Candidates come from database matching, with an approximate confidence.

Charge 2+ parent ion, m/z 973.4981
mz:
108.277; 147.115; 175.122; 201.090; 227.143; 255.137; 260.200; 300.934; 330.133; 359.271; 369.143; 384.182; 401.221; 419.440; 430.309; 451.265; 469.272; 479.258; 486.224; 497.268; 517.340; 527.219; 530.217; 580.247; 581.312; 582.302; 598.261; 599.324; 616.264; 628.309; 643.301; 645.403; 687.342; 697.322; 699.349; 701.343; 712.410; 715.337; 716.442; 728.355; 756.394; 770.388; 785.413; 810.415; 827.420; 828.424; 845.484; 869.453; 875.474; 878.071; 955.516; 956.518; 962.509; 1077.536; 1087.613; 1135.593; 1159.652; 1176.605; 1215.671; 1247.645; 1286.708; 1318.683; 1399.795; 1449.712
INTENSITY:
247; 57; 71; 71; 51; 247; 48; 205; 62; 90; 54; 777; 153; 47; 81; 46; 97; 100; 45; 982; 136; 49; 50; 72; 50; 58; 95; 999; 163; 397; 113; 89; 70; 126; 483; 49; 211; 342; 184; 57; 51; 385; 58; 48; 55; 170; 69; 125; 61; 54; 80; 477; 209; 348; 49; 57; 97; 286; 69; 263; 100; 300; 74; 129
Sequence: [Delta:H(2)C(2)]-IDELMAAVDSYIPTPER [strong]
Mods: an acetaldehyde adduct on the N-terminus | Bonds covered: 13 of 16 | From protein: Elongation factor Tu (tuf, A0A1D2KGU1) | Location: 189-205 | Neutral mass: 1944.982 Da
Peaks accounted for:
y1 +R	175.122
y3 +PE	401.221
y5 +PT	599.324
y6 +I	712.410
y7 +Y	875.474
y8 +S	962.509
y9 +D	1077.536
y10 +V	1176.605
y11 +A	1247.645
y12 +A	1318.683
b2 +[Delta:H(2)C(2)]-ID	255.137
b3 +E	384.182
b4 +L	497.268
b5 +M	628.309
b6 +A	699.349
b7 +A	770.388
b8 +V	869.453
y5-H2O	581.312
y5-NH3	582.302
b4-H2O	479.258
a2	227.143
a4	469.272

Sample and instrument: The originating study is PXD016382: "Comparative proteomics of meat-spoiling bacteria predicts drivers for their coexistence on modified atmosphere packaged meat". The sample: material: bacterial cells; medium: meat simulation medium; time: exponential growth phase. The peptides come from proteins digested with trypsin. The spectra come from Q Exactive HF-X, and fragmentation was by HCD.